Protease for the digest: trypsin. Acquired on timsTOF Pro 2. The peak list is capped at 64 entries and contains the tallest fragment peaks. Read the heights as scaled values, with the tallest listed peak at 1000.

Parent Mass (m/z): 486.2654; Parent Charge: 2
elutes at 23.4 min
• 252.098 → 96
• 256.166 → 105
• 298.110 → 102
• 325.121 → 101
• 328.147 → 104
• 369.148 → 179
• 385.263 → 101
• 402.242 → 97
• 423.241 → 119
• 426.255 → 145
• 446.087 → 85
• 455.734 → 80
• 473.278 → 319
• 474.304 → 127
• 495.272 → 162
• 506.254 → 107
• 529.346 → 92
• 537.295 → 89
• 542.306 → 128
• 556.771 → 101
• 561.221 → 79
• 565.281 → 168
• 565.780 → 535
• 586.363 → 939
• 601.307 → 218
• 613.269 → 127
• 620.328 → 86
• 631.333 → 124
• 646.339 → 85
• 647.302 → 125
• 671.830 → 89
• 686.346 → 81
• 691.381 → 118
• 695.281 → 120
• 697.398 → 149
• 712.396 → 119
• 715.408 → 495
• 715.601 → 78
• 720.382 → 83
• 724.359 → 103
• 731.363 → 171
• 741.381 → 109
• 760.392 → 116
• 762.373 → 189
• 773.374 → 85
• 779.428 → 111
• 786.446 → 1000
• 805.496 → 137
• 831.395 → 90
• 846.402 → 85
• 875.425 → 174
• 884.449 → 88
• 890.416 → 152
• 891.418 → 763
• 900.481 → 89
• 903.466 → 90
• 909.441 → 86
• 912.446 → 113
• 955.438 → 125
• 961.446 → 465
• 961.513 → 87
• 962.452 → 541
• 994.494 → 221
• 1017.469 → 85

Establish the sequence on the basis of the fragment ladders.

The precursor m/z of 486.2654 at charge 2+ translates to a neutral mass of 970.516 Da.

y ions, from the C-terminus, starting at water plus a proton (19.018):
y(n) 402.242: +383.224 = a stretch of undetermined residues
y(n) 473.278: +71.036 = A
y(n) 586.363: +113.085 = L/I
y(n) 715.408: +129.045 = E
y(n) 786.446: +71.038 = A
y(n) 900.481: +114.035 = N
From the last y ion to the whole peptide (MH+): 71.04 = A

Partial sequence: ANAELA[gap 383.224]. Read L as L or I.

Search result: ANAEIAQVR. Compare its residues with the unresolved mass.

- QVR: calculated 383.228, observed 383.224
Its calculated mass is 970.520 Da, and the precursor gives 970.516.

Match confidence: firm
Fragment ions:
402.242 y3
473.278 y4
586.363 y5
697.398 y6-H2O
715.408 y6
786.446 y7
900.481 y8